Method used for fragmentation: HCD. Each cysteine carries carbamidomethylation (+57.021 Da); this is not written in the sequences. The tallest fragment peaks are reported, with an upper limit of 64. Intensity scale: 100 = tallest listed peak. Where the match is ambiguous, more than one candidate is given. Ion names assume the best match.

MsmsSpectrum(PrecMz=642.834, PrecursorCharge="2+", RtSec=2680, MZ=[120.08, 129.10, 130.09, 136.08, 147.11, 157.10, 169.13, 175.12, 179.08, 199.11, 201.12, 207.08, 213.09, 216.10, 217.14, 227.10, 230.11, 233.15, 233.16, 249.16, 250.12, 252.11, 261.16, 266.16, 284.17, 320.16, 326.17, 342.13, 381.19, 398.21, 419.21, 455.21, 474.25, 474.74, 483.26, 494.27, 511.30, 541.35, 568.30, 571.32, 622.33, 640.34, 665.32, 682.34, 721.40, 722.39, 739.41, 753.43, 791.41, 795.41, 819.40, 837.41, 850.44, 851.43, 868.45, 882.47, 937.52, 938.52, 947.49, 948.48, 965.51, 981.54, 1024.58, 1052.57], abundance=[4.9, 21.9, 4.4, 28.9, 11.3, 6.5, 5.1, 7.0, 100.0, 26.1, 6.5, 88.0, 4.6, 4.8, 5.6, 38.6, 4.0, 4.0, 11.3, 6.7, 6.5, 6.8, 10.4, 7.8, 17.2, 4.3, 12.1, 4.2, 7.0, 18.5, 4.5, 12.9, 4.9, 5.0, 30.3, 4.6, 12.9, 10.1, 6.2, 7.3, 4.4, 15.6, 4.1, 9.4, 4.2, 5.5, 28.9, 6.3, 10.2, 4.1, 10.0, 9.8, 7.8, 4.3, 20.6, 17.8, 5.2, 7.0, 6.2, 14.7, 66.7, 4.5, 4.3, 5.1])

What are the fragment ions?
147.11 → y1 +K
284.17 → y2 +H
398.21 → y3 +N
511.30 → y4 +L
640.34 → y5 +E
739.41 → y6 +V
868.45 → y7 +E
965.51 → y8 +P
483.26 → y8²⁺
207.08 → b1 +[Carbamyl]-Y
320.16 → b2 +I
129.10 → y1-H2O
130.09 → y1-NH3
266.16 → y2-H2O
381.19 → y3-NH3
494.27 → y4-NH3
622.33 → y5-H2O
721.40 → y6-H2O
722.39 → y6-NH3
850.44 → y7-H2O
851.43 → y7-NH3
947.49 → y8-H2O
948.48 → y8-NH3
474.25 → y8-H2O²⁺
474.74 → y8-NH3²⁺
179.08 → a1
199.11 → internal PE-CO
227.10 → internal PE
252.11 → internal NH
326.17 → internal PEV
455.21 → internal PEVE
568.30 → internal PEVEL
682.34 → internal PEVELN
136.08 → Imm-Y

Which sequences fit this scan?
[Carbamyl]-YIPEVELNHK (confident, 99%)